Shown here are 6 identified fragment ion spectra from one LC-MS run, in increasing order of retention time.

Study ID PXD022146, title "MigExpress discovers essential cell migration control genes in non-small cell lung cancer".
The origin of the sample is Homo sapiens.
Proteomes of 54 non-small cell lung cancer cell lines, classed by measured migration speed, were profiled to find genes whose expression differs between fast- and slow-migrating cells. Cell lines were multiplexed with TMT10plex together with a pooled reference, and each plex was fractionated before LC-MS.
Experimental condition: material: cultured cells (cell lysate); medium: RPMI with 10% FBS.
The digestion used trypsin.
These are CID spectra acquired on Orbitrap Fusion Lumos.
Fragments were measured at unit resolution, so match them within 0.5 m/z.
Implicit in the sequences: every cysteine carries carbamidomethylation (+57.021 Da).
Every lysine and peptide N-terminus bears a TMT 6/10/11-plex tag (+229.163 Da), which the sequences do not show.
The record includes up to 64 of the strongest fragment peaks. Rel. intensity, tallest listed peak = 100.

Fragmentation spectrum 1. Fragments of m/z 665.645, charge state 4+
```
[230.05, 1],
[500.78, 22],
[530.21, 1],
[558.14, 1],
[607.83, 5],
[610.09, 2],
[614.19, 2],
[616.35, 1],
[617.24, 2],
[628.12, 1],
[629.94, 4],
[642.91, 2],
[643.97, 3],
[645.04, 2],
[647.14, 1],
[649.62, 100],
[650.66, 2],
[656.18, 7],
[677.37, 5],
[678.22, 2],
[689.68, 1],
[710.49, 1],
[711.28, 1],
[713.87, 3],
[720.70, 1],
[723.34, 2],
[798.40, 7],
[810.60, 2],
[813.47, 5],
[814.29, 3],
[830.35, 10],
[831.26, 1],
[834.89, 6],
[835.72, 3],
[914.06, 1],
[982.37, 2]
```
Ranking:
  VEGDM[Oxidation]KVPDVDIKGPK, probability 90%
Protein match: Neuroblast differentiation-associated protein AHNAK (AHNAK, Q09666) | Taxon: Homo sapiens | Observed mass: 2658.551 Da | Residues the ladder does not order: V1-V7, P8-D9, V10-D11, I12-K16
Interpreted peaks: 500.78 y5++, 607.83 y7++, 617.24 b7++, 713.87 y9++, 723.34 b9++, 830.35 b11++

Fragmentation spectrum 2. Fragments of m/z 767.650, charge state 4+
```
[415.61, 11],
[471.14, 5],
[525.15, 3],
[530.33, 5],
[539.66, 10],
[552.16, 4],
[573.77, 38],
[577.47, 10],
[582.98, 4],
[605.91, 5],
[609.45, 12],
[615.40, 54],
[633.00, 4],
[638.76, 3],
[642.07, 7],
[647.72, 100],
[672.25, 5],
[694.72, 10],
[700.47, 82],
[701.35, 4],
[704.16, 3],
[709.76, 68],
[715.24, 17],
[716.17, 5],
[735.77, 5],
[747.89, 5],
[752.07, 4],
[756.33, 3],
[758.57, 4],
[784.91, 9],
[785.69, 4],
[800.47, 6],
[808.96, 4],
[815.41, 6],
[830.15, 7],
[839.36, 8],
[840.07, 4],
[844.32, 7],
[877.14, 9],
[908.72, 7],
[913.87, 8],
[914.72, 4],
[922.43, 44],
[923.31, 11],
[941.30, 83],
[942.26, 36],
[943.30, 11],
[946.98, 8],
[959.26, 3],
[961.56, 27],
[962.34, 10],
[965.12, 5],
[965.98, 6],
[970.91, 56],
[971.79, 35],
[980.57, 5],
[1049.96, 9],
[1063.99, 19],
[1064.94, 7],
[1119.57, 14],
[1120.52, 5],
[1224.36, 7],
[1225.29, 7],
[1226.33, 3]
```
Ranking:
  NKEGSGDGGRAELNPWPEYIYTR, probability 99%
Protein match: Threonine--tRNA ligase 1, cytoplasmic (TARS1, P26639) | Taxon: Homo sapiens | Observed mass: 3066.571 Da | Residues the ladder does not order: N1-E3, G4-D7, G8-E12, Y19-I20, Y21-R23
Interpreted peaks: 415.61 b3++, 539.66 b12+++, 573.77 b7++, 577.47 b13+++, 615.40 b14+++, 647.72 b15+++, 709.76 b16+++, 715.24 y5, 716.17 y5 M+1, 808.96 b12++, 844.32 y6, 877.14 b20+++, 922.43 b14++, 941.30 y7, 942.26 y7 M+1, 961.56 y16++, 970.91 b15++, 1063.99 b16++, 1119.57 y20++

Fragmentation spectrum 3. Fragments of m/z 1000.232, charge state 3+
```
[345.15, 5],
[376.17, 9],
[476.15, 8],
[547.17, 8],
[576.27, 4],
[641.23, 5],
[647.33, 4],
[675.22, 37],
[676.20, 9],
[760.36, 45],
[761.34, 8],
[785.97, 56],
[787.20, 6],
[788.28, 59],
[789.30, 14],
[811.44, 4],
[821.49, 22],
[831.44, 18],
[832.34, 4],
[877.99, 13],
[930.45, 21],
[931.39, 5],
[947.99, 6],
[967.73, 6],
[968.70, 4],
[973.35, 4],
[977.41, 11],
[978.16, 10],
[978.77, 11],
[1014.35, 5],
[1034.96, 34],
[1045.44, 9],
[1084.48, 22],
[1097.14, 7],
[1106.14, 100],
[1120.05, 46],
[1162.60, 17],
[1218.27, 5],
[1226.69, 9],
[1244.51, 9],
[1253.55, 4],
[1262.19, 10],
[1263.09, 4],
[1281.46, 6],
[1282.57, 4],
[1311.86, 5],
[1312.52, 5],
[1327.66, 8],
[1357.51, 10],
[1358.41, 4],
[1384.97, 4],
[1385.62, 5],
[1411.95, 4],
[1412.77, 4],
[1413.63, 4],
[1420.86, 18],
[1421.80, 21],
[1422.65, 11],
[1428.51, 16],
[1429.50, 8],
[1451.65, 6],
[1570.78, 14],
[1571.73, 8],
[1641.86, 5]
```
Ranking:
  DMAQLPETEIAPAKDVAPSTVK, probability 99%
Protein match: Microtubule-associated protein 4 (MAP4, P27816) | Taxon: Homo sapiens | Observed mass: 2997.674 Da | Residues the ladder does not order: P6-E7, T8-E9, P12-K14, P18-S19, T20-V21
Interpreted peaks: 345.15 b1, 376.17 y1, 476.15 b2, 547.17 b3, 576.27 y3, 675.22 b4, 676.20 b4 M+1, 760.36 y5, 761.34 y5 M+1, 785.97 y11++, 788.28 b5, 789.30 b5 M+1, 821.49 y12++, 831.44 y6, 832.34 y6 M+1, 877.99 y13++, 930.45 y7, 931.39 y7 M+1, 977.41 b14++, 1014.35 b7, 1034.96 b15++, 1045.44 y8, 1084.48 b16++, 1097.14 y17-H2O++, 1106.14 y17++, 1120.05 b17++, 1162.60 y18++, 1226.69 y19++, 1244.51 b9, 1262.19 y20++, 1327.66 y21++, 1357.51 b10, 1358.41 b10 M+1, 1428.51 b11, 1429.50 b11 M+1, 1570.78 y11, 1571.73 y11 M+1, 1641.86 y12

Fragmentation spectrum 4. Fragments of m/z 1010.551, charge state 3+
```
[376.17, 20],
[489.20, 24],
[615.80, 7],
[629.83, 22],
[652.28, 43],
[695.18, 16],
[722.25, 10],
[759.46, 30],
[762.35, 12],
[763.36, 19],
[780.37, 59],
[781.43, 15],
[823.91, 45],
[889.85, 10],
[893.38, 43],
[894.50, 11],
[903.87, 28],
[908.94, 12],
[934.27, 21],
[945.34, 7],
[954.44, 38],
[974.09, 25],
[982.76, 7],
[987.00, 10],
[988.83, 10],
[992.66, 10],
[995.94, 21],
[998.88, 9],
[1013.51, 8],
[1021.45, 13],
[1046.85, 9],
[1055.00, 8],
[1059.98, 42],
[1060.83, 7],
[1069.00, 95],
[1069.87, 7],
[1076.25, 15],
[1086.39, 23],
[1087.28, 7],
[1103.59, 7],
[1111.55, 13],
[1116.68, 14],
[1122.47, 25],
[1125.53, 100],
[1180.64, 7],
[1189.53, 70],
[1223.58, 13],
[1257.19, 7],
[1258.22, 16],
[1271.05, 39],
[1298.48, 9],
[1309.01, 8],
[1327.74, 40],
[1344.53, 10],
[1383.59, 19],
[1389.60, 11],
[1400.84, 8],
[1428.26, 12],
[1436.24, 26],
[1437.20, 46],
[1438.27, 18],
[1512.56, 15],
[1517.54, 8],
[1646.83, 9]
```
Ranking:
  LATKEQEMQECTTQIQYLK, probability 99%
Protein match: Pre-mRNA-splicing regulator WTAP (WTAP, Q15007) | Taxon: Homo sapiens | Observed mass: 3028.631 Da | Residues the ladder does not order: K4-E7
Interpreted peaks: 376.17 y1, 489.20 y2, 629.83 b7++, 652.28 y3, 695.18 b8++, 759.46 b9++, 762.35 y4-H2O, 763.36 y4-NH3, 780.37 y4, 781.43 y4 M+1, 823.91 b10++, 893.38 y5, 894.50 y5 M+1, 903.87 b11++, 945.34 b12-H2O++, 954.44 b12++, 995.94 b13-H2O++, 1021.45 y6, 1059.98 b14-H2O++, 1069.00 b14++, 1111.55 b6-H2O, 1122.47 y7, 1125.53 b15++, 1180.64 b16-H2O++, 1189.53 b16++, 1223.58 y8, 1258.22 y16++, 1271.05 b17++, 1309.01 y17++, 1327.74 b18++, 1344.53 y18++, 1383.59 y9, 1389.60 b8, 1512.56 y10, 1646.83 b10

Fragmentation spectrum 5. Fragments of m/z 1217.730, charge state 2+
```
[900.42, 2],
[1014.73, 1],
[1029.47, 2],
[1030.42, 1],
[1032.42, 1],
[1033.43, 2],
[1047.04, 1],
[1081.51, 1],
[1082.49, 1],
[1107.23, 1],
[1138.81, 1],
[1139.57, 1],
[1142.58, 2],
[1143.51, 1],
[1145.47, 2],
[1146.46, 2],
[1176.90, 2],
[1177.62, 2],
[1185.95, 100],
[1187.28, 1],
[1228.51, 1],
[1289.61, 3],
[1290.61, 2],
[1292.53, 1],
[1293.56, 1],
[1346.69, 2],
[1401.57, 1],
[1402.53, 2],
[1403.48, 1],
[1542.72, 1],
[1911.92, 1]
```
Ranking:
  IAKEEIFGPVQQIM[Oxidation]K, probability 90%
Protein match: Aldehyde dehydrogenase 1A1 (ALDH1A1, P00352) | Taxon: Homo sapiens | Observed mass: 2433.445 Da | Residues the ladder does not order: I1-I6, P9-I13, M14-K15
Interpreted peaks: 1142.58 b6, 1143.51 b6 M+1, 1289.61 b7, 1290.61 b7 M+1, 1346.69 b8, 1911.92 b13

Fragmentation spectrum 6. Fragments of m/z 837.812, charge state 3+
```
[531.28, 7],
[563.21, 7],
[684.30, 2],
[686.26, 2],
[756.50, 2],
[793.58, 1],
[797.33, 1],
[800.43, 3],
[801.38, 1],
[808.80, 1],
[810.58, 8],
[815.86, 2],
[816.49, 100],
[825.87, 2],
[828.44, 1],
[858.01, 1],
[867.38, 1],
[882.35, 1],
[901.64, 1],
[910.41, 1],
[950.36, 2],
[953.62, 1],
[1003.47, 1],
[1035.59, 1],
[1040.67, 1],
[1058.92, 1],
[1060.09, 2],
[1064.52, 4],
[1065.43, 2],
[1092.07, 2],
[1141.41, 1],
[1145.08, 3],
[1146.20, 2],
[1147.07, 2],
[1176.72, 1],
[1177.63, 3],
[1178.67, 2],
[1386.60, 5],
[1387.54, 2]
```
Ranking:
  VINQILTEMDGM[Oxidation]STKK, probability 85%
Protein match: Transitional endoplasmic reticulum ATPase (VCP, P55072) | Taxon: Homo sapiens | Observed mass: 2510.414 Da | Residues the ladder does not order: I2-D10, G11-K16
Interpreted peaks: 563.21 y6++, 816.49 y3-H2O, 1092.07 y15++, 1386.60 b10, 1387.54 b10 M+1